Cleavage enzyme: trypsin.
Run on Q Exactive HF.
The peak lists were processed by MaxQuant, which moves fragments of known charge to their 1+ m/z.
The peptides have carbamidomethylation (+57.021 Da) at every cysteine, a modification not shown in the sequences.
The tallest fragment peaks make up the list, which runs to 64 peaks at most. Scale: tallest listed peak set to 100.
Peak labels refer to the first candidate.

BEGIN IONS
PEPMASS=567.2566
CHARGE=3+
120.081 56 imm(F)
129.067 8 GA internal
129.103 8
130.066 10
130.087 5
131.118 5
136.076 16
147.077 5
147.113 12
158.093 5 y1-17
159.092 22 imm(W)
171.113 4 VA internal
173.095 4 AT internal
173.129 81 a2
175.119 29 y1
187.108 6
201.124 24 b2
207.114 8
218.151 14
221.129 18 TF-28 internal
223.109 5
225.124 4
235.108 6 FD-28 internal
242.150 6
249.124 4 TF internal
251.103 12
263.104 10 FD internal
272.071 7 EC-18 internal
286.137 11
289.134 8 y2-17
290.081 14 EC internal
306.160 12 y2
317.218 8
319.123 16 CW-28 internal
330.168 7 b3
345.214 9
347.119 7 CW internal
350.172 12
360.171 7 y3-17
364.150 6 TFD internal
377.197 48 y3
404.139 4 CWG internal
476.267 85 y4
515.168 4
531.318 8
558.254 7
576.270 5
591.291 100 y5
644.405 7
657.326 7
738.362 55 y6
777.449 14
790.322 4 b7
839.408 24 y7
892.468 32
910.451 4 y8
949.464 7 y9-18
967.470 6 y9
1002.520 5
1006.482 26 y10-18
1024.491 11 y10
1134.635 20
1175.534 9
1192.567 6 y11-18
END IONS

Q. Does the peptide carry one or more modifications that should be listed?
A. No modification to report.

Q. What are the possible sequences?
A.
#1 SLECWGGATFDVAMR | 0.99

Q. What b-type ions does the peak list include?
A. b2, b3 and b7.

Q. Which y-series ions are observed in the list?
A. y1, y2, y3, y4, y5, y6, y7, y8, y9 and y10.

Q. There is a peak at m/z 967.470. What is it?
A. The annotation at m/z 967.470 is y9, which stands for the last 9 residues (GATFDVAMR), charge 1+.

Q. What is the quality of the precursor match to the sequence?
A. We calculate m/z 567.2571, so the error is -0.8 ppm.